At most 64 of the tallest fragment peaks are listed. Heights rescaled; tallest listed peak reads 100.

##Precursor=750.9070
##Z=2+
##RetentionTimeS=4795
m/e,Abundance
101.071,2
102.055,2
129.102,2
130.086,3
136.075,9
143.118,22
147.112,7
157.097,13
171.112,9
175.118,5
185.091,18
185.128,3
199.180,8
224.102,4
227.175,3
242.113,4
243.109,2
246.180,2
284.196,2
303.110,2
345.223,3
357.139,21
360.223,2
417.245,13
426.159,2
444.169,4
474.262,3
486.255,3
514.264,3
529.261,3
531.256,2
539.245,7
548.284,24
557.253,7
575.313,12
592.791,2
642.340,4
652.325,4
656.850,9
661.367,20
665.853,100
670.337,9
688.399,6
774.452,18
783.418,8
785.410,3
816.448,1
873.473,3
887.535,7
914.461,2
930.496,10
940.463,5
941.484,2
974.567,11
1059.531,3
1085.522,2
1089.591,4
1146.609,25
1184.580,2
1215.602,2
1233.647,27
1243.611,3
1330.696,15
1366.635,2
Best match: AVPSGDSLLIMGNVK
Confidence: 99%
Monoisotopic mass: 1499.8018 Da; Cleavages seen: 13 of 14; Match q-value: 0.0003; Measured neutral mass: 1499.799 Da; Order not shown by the fragments: A1-V2
Peak annotations: 147.112: y1 +K, 246.180: y2 +V, 360.223: y3 +N, 417.245: y4 +G, 548.284: y5 +M, 661.367: y6 +I, 774.452: y7 +L, 887.535: y8 +L, 974.567: y9 +S, 1089.591: y10 +D, 1146.609: y11 +G, 1233.647: y12 +S, 1330.696: y13 +P, 665.853: y13 2+, 171.112: b2 +AV, 129.102: y1-H2O, 130.086: y1-NH3, 531.256: y5-NH3, 656.850: y13-H2O 2+, 143.118: a2, 157.097: internal PS-CO, 185.091: internal PS, 199.180: internal LL-CO, 224.102: internal PSG-H2O, 227.175: internal LL, 242.113: internal PSG, 303.110: internal MGN, 357.139: internal PSGD, 444.169: internal PSGDS, 557.253: internal PSGDSL

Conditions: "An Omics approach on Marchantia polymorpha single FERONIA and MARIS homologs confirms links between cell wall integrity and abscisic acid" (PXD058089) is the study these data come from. Organism: Marchantia polymorpha. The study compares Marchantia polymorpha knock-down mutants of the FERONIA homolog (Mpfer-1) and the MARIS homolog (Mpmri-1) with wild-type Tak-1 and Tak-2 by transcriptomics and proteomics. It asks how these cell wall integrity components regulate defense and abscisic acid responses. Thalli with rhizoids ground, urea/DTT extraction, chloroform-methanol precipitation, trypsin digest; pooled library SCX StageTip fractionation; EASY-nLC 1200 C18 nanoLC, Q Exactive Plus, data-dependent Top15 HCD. Recorded for this sample: run type: fraction series; material: thallus with rhizoids; pooled conditions: Tak-1, Tak-2, Mpfer-1, Mpmri-1; extract: strong cation exchange fractionation; fraction: SCX fraction 5. The protein sample was treated with trypsin for digestion. Spectra from Q Exactive Plus, fragmentation method HCD.